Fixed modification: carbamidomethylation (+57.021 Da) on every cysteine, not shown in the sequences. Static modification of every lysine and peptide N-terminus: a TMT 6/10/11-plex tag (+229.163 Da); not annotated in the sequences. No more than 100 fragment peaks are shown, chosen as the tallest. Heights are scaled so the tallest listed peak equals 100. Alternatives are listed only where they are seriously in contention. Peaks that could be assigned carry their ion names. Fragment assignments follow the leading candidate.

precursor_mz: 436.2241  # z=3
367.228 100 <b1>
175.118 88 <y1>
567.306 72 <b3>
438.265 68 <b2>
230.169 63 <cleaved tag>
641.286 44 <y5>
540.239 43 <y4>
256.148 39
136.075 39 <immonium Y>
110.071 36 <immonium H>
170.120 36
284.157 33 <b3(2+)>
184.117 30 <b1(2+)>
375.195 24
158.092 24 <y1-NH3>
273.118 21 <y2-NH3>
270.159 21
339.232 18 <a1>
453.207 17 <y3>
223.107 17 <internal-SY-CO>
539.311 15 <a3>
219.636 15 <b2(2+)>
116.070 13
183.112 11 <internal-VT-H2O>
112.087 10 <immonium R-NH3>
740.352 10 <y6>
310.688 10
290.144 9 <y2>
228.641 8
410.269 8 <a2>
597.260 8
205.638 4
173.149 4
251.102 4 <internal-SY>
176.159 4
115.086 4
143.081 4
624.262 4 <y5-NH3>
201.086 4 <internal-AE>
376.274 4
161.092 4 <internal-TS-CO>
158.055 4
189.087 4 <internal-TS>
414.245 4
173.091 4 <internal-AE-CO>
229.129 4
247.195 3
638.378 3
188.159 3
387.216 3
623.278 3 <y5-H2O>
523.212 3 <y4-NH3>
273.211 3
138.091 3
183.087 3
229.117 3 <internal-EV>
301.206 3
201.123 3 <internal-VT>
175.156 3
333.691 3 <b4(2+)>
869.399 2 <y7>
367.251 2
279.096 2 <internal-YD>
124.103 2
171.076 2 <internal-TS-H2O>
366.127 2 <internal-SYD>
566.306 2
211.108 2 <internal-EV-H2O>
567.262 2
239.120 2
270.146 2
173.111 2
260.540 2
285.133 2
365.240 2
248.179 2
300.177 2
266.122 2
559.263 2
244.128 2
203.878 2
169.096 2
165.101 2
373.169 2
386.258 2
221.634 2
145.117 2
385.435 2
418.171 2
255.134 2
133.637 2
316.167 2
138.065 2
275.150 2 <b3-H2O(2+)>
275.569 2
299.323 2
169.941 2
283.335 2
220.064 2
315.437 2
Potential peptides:
1. HAEVTSYDR [confident]
PTMs: only the fixed ones
Formula: C53[13C]4H88N15[15N]O19
Theoretical neutral mass: 1305.6516 Da
Precursor mass error: -0.9 ppm
Share of listed intensity explained: 74%
Protein match: Uncharacterized protein (CHLRE_03g201200v5, A0A2K3DZF1)
Residues: 512-520
Observed mass: 1305.650 Da
Order not fixed by the main ion series: none

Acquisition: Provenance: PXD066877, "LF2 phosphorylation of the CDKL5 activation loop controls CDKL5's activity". The specimen is from Chlamydomonas reinhardtii. Sample details: method: TMT 6-plex, Q Exactive Plus. The digest was prepared with trypsin. How were the ions fragmented? By HCD.